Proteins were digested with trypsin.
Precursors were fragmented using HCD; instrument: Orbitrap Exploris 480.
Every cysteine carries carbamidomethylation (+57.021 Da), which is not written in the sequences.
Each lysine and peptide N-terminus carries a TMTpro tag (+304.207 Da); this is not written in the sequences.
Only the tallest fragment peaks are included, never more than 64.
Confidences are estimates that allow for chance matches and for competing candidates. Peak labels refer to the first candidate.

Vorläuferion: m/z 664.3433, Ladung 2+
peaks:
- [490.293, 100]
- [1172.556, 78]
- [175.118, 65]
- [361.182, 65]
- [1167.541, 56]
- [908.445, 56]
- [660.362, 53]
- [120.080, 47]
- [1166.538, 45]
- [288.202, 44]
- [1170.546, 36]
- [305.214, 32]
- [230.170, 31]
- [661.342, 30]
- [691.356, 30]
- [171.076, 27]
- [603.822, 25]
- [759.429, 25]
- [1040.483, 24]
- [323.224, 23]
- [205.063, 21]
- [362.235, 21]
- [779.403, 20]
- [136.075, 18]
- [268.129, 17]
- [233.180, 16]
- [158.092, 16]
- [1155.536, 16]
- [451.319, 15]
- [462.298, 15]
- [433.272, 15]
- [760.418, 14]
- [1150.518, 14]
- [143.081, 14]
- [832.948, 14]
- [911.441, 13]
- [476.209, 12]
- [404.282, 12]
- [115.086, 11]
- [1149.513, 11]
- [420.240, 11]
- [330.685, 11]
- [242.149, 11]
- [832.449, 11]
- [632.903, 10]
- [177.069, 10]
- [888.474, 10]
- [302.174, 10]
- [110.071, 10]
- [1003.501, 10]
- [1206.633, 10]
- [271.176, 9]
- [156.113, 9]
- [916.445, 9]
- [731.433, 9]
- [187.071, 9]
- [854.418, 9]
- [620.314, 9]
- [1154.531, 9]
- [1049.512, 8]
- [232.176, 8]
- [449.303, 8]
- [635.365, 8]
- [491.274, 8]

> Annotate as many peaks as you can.
136.075 Y immonium; 158.092 y1-NH3; 175.118 y1; 271.176 y2-NH3; 288.202 y2; 305.214 tag ion; 420.240 b1; 620.314 b3; 691.356 b4; 779.403 y7; 854.418 b5; 908.445 y8; 911.441 b6; 1040.483 b7

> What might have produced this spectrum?
1) DEAAYGELR (0.99)

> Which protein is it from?
Proteasome activator complex subunit 2 (PSME2, Q9UL46), residues 195 to 203.